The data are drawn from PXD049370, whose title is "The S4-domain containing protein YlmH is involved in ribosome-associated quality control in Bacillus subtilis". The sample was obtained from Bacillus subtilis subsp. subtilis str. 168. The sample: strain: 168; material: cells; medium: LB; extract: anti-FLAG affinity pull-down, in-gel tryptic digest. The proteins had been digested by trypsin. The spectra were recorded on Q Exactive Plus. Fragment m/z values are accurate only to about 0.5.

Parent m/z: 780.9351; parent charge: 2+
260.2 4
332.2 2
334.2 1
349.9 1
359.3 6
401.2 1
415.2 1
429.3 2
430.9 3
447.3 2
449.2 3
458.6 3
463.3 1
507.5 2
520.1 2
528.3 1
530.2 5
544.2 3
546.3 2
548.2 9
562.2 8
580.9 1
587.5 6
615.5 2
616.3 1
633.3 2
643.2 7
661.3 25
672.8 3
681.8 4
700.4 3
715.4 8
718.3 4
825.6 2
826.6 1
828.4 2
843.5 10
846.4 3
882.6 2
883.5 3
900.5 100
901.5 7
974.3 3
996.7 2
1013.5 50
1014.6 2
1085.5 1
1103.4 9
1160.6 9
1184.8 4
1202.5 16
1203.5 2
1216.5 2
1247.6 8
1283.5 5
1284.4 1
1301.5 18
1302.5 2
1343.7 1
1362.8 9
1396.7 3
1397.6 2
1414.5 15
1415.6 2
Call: VVDSFIGQQEVVLK, 0.99
Mods: none; Formula: C71H117N17O22; Error: -0.2 ppm; Backbone bonds with an ion: 12 of 13; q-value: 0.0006; Source protein: Chemotaxis protein CheA (cheA, P29072); Species: Bacillus subtilis; Stretches of unproven order: none
Fragment ions:
260.2: y2
359.3: y3
520.1: a5
530.2: b5-H2O
548.2: b5
587.5: y5
643.2: b6-H2O
661.3: b6
672.8: y12-H2O^2
681.8: y12^2
700.4: b7-H2O
715.4: y6
718.3: b7
843.5: y7
846.4: b8
883.5: y8-NH3
900.5: y8
901.5: y8+i
974.3: b9
1013.5: y9
1014.6: y9+i
1103.4: b10
1160.6: y10
1202.5: b11
1203.5: b11+i
1247.6: y11
1283.5: b12-H2O
1284.4: b12-H2O+i
1301.5: b12
1302.5: b12+i
1362.8: y12
1396.7: b13-H2O
1414.5: b13
1415.6: b13+i